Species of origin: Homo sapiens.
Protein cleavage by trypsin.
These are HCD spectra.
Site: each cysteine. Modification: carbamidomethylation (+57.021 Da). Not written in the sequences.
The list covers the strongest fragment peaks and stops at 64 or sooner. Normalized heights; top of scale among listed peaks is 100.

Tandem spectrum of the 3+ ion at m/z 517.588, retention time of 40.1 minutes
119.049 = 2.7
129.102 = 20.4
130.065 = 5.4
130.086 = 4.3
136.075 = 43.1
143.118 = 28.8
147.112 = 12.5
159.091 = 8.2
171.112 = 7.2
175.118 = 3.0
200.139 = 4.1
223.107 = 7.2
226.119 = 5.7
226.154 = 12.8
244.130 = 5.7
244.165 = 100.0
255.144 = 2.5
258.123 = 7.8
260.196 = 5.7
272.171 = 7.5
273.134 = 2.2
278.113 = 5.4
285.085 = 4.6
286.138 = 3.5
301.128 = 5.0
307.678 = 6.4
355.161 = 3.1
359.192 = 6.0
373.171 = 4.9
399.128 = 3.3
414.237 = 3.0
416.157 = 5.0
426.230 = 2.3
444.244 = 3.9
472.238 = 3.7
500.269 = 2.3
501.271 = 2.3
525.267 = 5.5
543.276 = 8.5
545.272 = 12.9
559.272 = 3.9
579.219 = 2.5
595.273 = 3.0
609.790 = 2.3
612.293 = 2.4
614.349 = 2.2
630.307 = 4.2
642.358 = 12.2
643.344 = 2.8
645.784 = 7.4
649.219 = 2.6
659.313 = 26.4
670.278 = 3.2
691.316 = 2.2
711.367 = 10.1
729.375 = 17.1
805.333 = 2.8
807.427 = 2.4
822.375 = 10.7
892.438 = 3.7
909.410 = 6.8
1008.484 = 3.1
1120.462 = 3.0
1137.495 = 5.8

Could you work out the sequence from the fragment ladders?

The precursor's neutral mass is 1549.742 Da, given m/z 517.588 and charge 3+.

From the C-terminus, the y series, with water plus one proton (19.018) as its origin:
y1 147.112: +128.094 = K
y2 244.165: +97.053 = P
y3 359.192: +115.027 = D
y4 545.272: +186.080 = W
y5 659.313: +114.041 = N
y6 822.375: +163.062 = Y
y7 909.410: +87.035 = S
y8 1008.484: +99.074 = V
How far from the last y ion to MH+? 542.27 = a stretch of undetermined residues

The b ions, taken from the N-terminus, build up from a proton (1.007):
b2 171.112: +170.105 = a gap that could be A + V, or G + L/I
b3 286.138: +115.026 = D
b4 414.237: +128.099 = K
b5 543.276: +129.039 = E
b? 729.375: +186.099 = a gap that could be W, or S + V
b? 892.438: +163.063 = Y

Partial sequence: <170.105>DKEVSYNWDPK.

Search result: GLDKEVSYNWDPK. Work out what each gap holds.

170.105: GL, 170.106 by calculation
The peptide's calculated mass is 1549.741 Da.

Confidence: 99%
Peaks accounted for: 147.112: y1 | 244.165: y2 | 359.192: y3 | 545.272: y4 | 659.313: y5 | 822.375: y6 | 909.410: y7 | 1008.484: y8 | 171.112: b2 | 286.138: b3 | 414.237: b4 | 543.276: b5 | 729.375: b7 | 892.438: b8 | 129.102: y1-H2O | 130.086: y1-NH3 | 226.154: y2-H2O | 525.267: b5-H2O | 711.367: b7-H2O | 645.784: b11-NH3++ | 143.118: a2 | 244.130: internal DK | 273.134: internal NW-CO | 278.113: internal YN | 301.128: internal NW | 355.161: internal DKE-H2O | 373.171: internal DKE | 416.157: internal NWD | 444.244: internal KEVS | 472.238: internal DKEV | 579.219: internal YNWD | 136.075: Y immonium | 159.091: W immonium